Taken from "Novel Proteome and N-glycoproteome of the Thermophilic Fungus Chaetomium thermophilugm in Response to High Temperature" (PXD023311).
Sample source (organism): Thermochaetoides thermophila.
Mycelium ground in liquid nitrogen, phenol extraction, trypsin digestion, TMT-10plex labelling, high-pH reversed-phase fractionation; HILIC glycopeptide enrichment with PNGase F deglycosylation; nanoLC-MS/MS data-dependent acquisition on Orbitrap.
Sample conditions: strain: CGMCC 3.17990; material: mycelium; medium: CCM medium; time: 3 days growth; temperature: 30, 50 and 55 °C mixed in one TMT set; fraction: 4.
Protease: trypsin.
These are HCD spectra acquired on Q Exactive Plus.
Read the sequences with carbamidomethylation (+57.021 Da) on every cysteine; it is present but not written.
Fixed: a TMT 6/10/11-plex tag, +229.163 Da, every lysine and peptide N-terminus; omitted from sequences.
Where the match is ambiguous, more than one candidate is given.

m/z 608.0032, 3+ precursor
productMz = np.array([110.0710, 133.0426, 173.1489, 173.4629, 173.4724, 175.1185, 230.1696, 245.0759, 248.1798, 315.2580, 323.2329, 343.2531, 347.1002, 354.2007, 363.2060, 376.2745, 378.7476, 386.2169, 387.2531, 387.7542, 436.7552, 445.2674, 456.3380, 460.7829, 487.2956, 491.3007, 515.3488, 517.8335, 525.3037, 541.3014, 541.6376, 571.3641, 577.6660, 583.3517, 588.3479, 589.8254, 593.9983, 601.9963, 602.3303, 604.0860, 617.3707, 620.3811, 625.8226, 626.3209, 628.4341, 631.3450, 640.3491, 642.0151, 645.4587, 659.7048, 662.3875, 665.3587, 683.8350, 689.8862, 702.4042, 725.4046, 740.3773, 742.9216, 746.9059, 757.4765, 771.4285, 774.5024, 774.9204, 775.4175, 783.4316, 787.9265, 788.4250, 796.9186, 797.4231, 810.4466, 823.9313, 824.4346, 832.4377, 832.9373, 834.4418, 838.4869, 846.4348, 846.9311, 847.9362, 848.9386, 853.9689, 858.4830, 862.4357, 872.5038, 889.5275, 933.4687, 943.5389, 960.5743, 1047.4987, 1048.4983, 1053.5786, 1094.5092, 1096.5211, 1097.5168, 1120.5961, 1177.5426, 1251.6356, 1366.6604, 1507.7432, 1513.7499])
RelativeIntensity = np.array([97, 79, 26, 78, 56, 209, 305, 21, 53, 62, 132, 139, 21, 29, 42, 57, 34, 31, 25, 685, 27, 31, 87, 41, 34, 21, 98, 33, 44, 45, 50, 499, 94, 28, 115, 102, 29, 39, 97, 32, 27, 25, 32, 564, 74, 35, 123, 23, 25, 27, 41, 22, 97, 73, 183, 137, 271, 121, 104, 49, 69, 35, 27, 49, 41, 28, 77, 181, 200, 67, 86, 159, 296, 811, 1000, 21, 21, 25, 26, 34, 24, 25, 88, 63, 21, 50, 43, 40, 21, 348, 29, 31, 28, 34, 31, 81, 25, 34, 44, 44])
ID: LLDMCADELKR [99%]
PTMs: only the fixed ones
Elemental formula: C72[13C]8H138N18[15N]2O23S2
Error: -0.9 ppm
Matched intensity: 56%
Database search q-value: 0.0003
From protein: Proteasome subunit beta (CTHT_0065060, G0SG52)
Protein positions: 139-149
Protein's organism: Chaetomium thermophilum
Labelled peaks: 133.04 = imm(C(cam)), 175.12 = y1, 230.17 = whole tag, 245.08 = DE internal, 315.26 = a1, 323.23 = y3^2+, 343.25 = b1, 347.10 = CAD internal, 378.75 = y4-H2O^2+, 387.75 = y4^2+, 436.76 = y5-NH3^2+, 445.27 = y5^2+, 456.34 = b2, 515.35 = y2-NH3, 571.36 = b3, 602.00 = prec-H2O^3+, 602.33 = prec-NH3^3+, 626.32 = y8^2+, 628.43 = y3-NH3, 645.46 = y3, 683.84 = y9^2+, 702.40 = b4, 740.38 = y10^2+, 757.48 = y4-NH3, 774.50 = y4, 834.44 = a5, 862.44 = b5, 872.50 = y5-NH3, 889.53 = y5, 933.47 = b6, 943.54 = y6-NH3, 960.57 = y6, 1048.50 = b7, 1120.60 = y7, 1177.54 = b8, 1251.64 = y8, 1366.66 = y9